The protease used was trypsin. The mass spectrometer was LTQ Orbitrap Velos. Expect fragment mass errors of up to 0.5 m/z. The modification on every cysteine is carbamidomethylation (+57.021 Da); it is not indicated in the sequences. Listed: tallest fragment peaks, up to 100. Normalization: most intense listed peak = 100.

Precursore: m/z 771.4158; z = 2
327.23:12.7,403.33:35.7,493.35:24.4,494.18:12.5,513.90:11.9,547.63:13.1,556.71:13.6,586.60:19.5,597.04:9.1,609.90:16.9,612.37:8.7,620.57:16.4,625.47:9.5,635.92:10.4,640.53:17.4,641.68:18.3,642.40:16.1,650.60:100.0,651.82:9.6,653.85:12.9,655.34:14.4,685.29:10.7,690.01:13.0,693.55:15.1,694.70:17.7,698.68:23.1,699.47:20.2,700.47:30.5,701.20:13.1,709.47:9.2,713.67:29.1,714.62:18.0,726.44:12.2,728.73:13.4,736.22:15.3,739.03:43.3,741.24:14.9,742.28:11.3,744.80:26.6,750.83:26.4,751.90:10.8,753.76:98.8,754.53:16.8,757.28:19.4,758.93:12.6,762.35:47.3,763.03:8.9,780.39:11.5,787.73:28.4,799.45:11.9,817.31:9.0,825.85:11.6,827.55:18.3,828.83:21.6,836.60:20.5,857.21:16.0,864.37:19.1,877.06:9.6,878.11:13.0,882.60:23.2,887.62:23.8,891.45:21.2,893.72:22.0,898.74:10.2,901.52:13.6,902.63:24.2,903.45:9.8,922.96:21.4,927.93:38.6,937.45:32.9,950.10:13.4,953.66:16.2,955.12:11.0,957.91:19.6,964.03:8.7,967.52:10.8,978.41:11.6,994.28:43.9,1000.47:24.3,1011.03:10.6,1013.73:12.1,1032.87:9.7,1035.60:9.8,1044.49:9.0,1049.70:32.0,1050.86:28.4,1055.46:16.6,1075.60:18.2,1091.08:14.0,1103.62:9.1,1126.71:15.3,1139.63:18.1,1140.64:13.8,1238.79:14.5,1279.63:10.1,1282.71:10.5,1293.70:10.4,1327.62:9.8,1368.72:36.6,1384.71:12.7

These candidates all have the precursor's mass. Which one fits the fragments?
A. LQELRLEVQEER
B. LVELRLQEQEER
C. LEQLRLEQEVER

It's C: LEQLRLEQEVER.

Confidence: almost certain
Assigned peaks:
403.33: y3 +VER
902.63: y7
586.60: y9++ +LR
650.60: y10++ +Q
640.53: b5
753.76: b6 +L
882.60: b7 +E
1139.63: b9 +QE
1238.79: b10 +V
762.35: prec-H2O++
903.45: y7 isotope
1140.64: b9 isotope